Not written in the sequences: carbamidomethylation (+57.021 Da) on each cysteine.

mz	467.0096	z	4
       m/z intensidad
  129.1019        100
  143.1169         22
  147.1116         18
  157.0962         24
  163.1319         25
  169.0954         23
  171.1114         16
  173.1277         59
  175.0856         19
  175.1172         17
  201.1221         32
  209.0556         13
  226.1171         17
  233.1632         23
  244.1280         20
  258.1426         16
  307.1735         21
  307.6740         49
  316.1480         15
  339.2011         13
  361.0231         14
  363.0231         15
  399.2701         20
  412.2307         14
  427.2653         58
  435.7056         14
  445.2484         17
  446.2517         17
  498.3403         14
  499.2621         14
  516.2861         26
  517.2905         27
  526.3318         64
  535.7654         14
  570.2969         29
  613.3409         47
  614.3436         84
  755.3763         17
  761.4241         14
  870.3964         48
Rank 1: KAGAVVLGVSLDGQASHQK
Est. probability: 0.99
Modifications: none | Mass error: -3.9 ppm | Intensity explained: 44% | Bond coverage: 9 of 18 | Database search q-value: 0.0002 | Protein: thioredoxin-dependent peroxiredoxin (bcp, A0A0K2GAH9) | Observed mass: 1864.009 Da
Matched peaks: y1 = 147.1116, y3 = 412.2307, y4 = 499.2621, y5 = 570.2969, y7 = 755.3763, y8 = 870.3964, y8(2+) = 435.7056, y10(2+) = 535.7654, b5 = 427.2653, b6 = 526.3318, y1-H2O = 129.1019, y2-NH3 = 258.1426, a5 = 399.2701, a6 = 498.3403, internal-GVS-H2O = 226.1171, internal-GVS = 244.1280, internal-SLD = 316.1480

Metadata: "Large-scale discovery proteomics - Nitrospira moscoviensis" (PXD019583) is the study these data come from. The biological material was derived from Nitrospira moscoviensis. Soluble proteins: bead/sonication lysis, TCA precipitation, urea, DTT/IAM, trypsin, high pH RP fractionation (8 fractions). Membranes: French press, ultracentrifugation, DDM solubilisation, LysC/trypsin/chymotrypsin digests, Oasis HLB. Nano-LC DDA on Q Exactive Plus, duplicate injections. Conditions of this sample: run type: fraction series; strain: M-1; genome: NZ_CP011801.1; material: cells; medium: NOB mineral salts medium with nitrite; setting: membrane bioreactor, steady state; extract: soluble protein fraction, high pH reversed-phase fractionated; fraction: high pH fraction 5. Digestion protease: trypsin.